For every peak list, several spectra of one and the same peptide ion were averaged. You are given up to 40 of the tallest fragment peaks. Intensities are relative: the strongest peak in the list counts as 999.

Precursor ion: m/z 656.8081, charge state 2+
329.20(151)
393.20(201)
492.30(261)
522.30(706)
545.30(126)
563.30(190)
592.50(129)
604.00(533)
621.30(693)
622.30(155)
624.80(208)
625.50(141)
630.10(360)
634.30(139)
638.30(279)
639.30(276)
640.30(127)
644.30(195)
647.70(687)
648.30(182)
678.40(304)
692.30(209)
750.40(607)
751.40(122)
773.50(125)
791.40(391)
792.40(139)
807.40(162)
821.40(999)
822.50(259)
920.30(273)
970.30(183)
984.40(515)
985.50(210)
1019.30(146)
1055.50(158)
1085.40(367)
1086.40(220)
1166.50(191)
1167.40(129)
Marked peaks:
393.20	y(3)
522.30	y(4)
621.30	y(5)
750.40	y(6)
821.40	y(7)
984.40	y(8)
1055.50	y(9)
329.20	b(4)
492.30	b(5)
563.30	b(6)
692.30	b(7)
791.40	b(8)
920.30	b(9)
1166.50	b(11)
545.30	b(6)-H2O
647.70	precursor-H2O²⁺
622.30	y(5)+i
751.40	y(6)+i
792.40	b(8)+i
822.50	y(7)+i
985.50	y(8)+i
1167.40	b(11)+i
Peptide: AGEAYAEVEVM(+15.99)K, confident
Mods: oxidation on M11
Elemental formula: C56H89N13O21S
Matched intensity: 64%

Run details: The origin of the sample is Schizosaccharomyces pombe. Which fragmentation method? CID. MS2 resolution: low (0.5 m/z tolerance).